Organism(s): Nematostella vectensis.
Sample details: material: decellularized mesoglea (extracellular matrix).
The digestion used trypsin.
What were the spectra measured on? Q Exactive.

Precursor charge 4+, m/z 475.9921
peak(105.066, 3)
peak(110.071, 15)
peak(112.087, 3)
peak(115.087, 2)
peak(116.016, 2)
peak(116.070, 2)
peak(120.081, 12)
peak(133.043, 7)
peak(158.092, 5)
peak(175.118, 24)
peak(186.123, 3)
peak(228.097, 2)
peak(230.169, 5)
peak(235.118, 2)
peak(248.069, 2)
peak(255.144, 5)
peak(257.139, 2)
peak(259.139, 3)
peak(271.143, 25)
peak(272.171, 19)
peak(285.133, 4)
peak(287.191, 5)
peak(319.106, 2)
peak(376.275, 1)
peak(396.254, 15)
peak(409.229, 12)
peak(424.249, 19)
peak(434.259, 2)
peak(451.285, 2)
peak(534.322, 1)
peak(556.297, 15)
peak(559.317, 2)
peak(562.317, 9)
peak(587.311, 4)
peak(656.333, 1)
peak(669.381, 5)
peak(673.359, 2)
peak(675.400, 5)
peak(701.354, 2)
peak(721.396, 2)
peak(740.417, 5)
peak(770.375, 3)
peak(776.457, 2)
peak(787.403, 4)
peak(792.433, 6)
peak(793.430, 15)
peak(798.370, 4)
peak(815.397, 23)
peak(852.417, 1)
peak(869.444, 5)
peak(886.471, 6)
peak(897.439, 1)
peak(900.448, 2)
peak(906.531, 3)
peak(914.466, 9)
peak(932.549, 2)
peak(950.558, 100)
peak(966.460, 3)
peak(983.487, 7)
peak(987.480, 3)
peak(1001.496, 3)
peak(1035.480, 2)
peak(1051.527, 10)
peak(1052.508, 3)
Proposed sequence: (tmt)-GHYNNVSC(cam)ALFHPR (prob. 0.99)
Measured neutral mass: 1899.939 Da; Stretches of unproven order: none
Annotated peaks:
peak(105.066, 3) [unassigned]
peak(110.071, 15) [Imm-H]
peak(112.087, 3) [Imm-R-NH3]
peak(115.087, 2) [unassigned]
peak(116.016, 2) [unassigned]
peak(116.070, 2) [unassigned]
peak(120.081, 12) [Imm-F]
peak(133.043, 7) [Imm-C(cam)]
peak(158.092, 5) [y1-NH3]
peak(175.118, 24) [y1]
peak(186.123, 3) [unassigned]
peak(228.097, 2) [unassigned]
peak(230.169, 5) [cleaved tag]
peak(235.118, 2) [HP internal]
peak(248.069, 2) [SC(cam) internal]
peak(255.144, 5) [y2-NH3]
peak(257.139, 2) [FH-CO internal]
peak(259.139, 3) [unassigned]
peak(271.143, 25) [unassigned]
peak(272.171, 19) [y2]
peak(285.133, 4) [FH internal]
peak(287.191, 5) [b1]
peak(319.106, 2) [SC(cam)A internal]
peak(376.275, 1) [unassigned]
peak(396.254, 15) [a2]
peak(409.229, 12) [y3]
peak(424.249, 19) [b2]
peak(434.259, 2) [unassigned]
peak(451.285, 2) [unassigned]
peak(534.322, 1) [unassigned]
peak(556.297, 15) [y4]
peak(559.317, 2) [a3]
peak(562.317, 9) [unassigned]
peak(587.311, 4) [b3]
peak(656.333, 1) [unassigned]
peak(669.381, 5) [y5]
peak(673.359, 2) [a4]
peak(675.400, 5) [unassigned]
peak(701.354, 2) [b4]
peak(721.396, 2) [unassigned]
peak(740.417, 5) [y6]
peak(770.375, 3) [unassigned]
peak(776.457, 2) [unassigned]
peak(787.403, 4) [a5]
peak(792.433, 6) [unassigned]
peak(793.430, 15) [unassigned]
peak(798.370, 4) [b5-NH3]
peak(815.397, 23) [b5]
peak(852.417, 1) [unassigned]
peak(869.444, 5) [unassigned]
peak(886.471, 6) [a6]
peak(897.439, 1) [b6-NH3]
peak(900.448, 2) [y7]
peak(906.531, 3) [unassigned]
peak(914.466, 9) [b6]
peak(932.549, 2) [unassigned]
peak(950.558, 100) [unassigned]
peak(966.460, 3) [unassigned]
peak(983.487, 7) [b7-H2O]
peak(987.480, 3) [y8]
peak(1001.496, 3) [b7]
peak(1035.480, 2) [unassigned]
peak(1051.527, 10) [unassigned]
peak(1052.508, 3) [unassigned]